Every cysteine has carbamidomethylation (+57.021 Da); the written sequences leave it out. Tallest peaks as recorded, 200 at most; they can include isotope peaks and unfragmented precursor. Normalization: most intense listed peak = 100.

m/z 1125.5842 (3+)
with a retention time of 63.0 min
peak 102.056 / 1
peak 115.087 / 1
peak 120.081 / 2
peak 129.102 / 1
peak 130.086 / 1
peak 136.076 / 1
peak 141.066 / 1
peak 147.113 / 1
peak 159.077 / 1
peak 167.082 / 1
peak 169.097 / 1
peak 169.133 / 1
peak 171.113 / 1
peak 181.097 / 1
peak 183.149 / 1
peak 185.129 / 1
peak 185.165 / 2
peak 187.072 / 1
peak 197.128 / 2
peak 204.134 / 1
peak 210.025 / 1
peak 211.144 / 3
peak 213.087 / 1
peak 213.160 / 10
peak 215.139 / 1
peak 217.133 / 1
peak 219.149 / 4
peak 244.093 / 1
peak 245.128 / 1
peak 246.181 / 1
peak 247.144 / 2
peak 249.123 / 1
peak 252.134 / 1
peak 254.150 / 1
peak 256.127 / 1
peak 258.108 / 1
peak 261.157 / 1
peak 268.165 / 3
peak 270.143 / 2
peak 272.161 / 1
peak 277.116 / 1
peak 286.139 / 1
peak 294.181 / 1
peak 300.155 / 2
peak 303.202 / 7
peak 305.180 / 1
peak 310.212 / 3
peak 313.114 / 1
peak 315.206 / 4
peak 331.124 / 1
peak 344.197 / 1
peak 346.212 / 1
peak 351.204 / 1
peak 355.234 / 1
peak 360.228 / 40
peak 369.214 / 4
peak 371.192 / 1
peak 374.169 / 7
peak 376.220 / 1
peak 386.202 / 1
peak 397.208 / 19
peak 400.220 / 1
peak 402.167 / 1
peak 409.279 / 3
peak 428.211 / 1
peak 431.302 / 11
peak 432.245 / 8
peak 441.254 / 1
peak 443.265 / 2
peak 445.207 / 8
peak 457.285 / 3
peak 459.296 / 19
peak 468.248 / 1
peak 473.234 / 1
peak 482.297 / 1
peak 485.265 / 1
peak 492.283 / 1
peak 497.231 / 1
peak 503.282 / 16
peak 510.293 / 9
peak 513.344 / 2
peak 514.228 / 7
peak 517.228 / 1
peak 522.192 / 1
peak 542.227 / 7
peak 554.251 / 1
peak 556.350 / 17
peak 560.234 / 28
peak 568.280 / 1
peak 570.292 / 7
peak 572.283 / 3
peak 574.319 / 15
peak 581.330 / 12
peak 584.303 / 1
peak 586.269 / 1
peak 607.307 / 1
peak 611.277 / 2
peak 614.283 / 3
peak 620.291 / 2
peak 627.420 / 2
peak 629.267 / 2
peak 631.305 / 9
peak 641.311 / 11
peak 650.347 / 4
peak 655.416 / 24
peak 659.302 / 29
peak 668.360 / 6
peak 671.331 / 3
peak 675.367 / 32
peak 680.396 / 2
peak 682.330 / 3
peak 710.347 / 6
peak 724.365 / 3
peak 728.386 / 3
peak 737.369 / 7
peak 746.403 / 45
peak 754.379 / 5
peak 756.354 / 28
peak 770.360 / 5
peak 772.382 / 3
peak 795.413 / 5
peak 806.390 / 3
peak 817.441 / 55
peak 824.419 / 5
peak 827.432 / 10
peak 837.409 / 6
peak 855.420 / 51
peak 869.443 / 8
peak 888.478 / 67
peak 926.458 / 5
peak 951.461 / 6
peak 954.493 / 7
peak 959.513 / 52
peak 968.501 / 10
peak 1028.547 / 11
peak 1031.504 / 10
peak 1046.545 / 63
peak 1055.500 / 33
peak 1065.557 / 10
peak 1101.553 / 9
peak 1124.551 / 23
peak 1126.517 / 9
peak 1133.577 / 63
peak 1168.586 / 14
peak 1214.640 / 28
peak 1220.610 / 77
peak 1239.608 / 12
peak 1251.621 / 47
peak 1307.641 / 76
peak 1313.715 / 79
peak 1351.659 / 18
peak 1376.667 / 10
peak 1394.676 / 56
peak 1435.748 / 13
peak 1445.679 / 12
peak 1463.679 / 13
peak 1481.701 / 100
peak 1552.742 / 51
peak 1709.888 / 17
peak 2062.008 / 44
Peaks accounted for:
147.113 y1
246.181 y2
303.202 y3
432.245 y4
503.282 y5
574.319 y6
675.367 y7
746.403 y8
817.441 y9
888.478 y10
959.513 y11
1046.545 y12
1133.577 y13
1220.610 y14
1307.641 y15
1394.676 y16
1481.701 y17
1552.742 y18
2062.008 y23
213.160 b2
360.228 b3
459.296 b4
556.350 b5
655.416 b6
1214.640 b11
1313.715 b12
129.102 y1-H2O
130.086 y1-NH3
728.386 y8-H2O
400.220 y9-H2O^2
1376.667 y16-H2O
824.419 y19-H2O^2
1351.659 y29-H2O^2
185.165 a2
431.302 a4
627.420 a6
141.066 int. AS-H2O
159.077 int. AS
169.133 int. VP-CO
171.113 int. LG
183.149 int. PL-CO
185.129 int. LA
187.072 int. AD
197.128 int. VP
211.144 int. PL
217.133 int. PF-CO
219.149 int. VF-CO
245.128 int. PF
247.144 int. VF
249.123 int. FE-CO
254.150 int. LAS-H2O
258.108 int. AEG
268.165 int. PLG
272.161 int. LAS
277.116 int. FE
286.139 int. ADV
294.181 int. PVP
300.155 int. LGE
310.212 int. VPL
344.197 int. FVP
346.212 int. VFV
371.192 int. GELA
374.169 int. PFE
397.208 int. PLGE
443.265 int. VFVP
445.207 int. PFEA
510.293 int. PLGEL
560.234 int. PFEAD
570.292 int. PVPFE
581.330 int. PLGELA
659.302 int. PFEADV
102.056 E immonium
120.081 F immonium
Candidate peptides: {"LVFVPVPFEADVPLGELASSSSSSAAAATAAEGVK": 0.99}
Formula: C151H240N36O51
Explained intensity: 71%
From protein: PB1 domain-containing protein (PPAR00522_LOCUS13407, A0A7S0V5M7)
Residues: 280-314
Order not shown by the fragments: L1-V2, P7-D11, P13-L17

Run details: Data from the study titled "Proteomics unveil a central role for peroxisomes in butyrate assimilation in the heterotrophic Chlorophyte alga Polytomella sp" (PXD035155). The sample was prepared from Polytomella sp. SAG 198.80. Sample details: strain: SAG 198.80; material: cells; medium: HBP medium with butyrate (1 gC/L); time: exponential growth phase. For digestion, trypsin was used. MS/MS acquired on Q Exactive HF.